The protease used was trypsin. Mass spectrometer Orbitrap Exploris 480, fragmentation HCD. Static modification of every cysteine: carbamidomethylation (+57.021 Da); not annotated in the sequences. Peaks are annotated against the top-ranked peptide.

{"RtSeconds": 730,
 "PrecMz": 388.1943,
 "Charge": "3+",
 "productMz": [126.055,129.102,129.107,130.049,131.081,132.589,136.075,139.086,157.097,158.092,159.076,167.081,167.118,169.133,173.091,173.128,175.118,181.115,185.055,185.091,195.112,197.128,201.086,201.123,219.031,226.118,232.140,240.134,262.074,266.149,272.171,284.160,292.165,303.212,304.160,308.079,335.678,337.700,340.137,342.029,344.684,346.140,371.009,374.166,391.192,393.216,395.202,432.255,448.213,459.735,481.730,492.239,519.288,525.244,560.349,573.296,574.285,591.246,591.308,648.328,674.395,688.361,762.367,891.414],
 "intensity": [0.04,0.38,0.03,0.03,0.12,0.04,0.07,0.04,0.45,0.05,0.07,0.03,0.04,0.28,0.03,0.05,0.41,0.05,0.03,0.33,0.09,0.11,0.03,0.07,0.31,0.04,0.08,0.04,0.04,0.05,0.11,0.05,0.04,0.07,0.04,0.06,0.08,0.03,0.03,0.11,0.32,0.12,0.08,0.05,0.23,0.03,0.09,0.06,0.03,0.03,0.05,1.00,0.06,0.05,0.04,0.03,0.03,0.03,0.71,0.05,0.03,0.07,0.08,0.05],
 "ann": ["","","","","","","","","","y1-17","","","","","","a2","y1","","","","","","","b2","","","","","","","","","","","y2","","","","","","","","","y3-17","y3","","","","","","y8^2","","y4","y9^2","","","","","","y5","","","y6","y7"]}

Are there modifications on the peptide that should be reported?
Yes, the peptide has deamidation on Q9.

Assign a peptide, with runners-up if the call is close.
LSAENEKSQ[Deamidated]R
Assignment confidence: 0.99

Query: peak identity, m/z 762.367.
That's y6 at m/z 762.367, in other words the last 6 residues (NEKSQR), charge 1+.